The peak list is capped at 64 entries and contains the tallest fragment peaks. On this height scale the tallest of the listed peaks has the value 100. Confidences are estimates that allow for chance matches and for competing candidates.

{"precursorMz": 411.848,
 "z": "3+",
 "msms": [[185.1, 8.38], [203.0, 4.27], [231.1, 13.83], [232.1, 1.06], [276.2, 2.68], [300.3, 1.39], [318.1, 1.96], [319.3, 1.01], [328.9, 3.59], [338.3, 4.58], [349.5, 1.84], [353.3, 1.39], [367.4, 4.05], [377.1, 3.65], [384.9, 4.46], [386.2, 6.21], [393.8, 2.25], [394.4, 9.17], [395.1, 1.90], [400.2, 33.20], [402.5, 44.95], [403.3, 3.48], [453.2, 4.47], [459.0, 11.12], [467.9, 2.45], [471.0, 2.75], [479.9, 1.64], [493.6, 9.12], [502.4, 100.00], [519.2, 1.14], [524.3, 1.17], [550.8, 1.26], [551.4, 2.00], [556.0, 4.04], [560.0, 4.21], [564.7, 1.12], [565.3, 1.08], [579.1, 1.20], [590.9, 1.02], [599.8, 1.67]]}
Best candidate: DDSIFHNEEK
Conf.: very high, 99%
Molecular formula: C52H76N14O21
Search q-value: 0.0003
Measured neutral mass: 1232.522 Da
Order taken from the database: H6-E8, E9-K10
Annotated peaks:
mz,ion
276.2,y2
328.9,y5(2+)
402.5,y6(2+)
459.0,y7(2+)
502.4,y8(2+)
560.0,y9(2+)
231.1,b2
493.6,y8-H2O(2+) or y8-NH3(2+)

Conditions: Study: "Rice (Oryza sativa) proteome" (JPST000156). Sample source (organism): Oryza sativa. Tryptic digests of cultured rice cell proteins, optionally fractionated by SCX or IEF; nanoLC-MS/MS on an LTQ Orbitrap hybrid ion trap-orbitrap. Sample details: material: undifferentiated cultured cells; extract: tryptic digest; fraction: IEF fraction 1. The peptides result from digestion with trypsin. The data come from LTQ Orbitrap. Fragment m/z values are accurate only to about 0.5.